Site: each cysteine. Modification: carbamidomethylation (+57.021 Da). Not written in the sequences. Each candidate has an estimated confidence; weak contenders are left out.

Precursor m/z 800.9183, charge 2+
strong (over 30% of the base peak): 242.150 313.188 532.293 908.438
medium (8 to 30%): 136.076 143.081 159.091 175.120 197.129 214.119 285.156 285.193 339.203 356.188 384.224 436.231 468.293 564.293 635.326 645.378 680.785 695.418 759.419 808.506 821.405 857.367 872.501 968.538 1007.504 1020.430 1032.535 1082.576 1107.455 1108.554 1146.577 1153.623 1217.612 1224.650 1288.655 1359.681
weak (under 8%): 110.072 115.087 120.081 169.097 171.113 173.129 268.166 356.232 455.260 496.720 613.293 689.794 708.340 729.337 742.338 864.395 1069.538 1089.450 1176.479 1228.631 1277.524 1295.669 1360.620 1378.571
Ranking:
#1 AAVAAANCINIPLM[+15.9949]R | 99%
Mods: oxidation on M14 | Formula: C67H117N21O20S2 | Precursor error: -0.3 ppm | Explained intensity: 58% | Cleavage: one end was not made by the enzyme
Marked peaks: 115.087: a2; 143.081: b2; 171.113: AV internal; 175.120: y1; 214.119: AAA internal; 242.150: b3; 285.193: a4; 313.188: b4; 356.232: a5; 384.224: b5; 455.260: b6; 468.293: y4-CH4SO; 532.293: y4; 645.378: y5; 695.418: y6-CH4SO; 729.337: b8; 759.419: y6; 808.506: y7-CH4SO; 872.501: y7; 968.538: y8-CH4SO; 1032.535: y8; 1069.538: b11; 1082.576: y9-CH4SO; 1146.577: y9; 1153.623: y10-CH4SO; 1217.612: y10; 1224.650: y11-CH4SO; 1288.655: y11; 1359.681: y12

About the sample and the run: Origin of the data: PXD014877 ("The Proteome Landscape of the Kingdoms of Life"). Conditions of this sample: organism: Gallus gallus; fraction: high-pH fraction 7. Peptides were produced with trypsin as the protease. Measured on Q Exactive (HCD).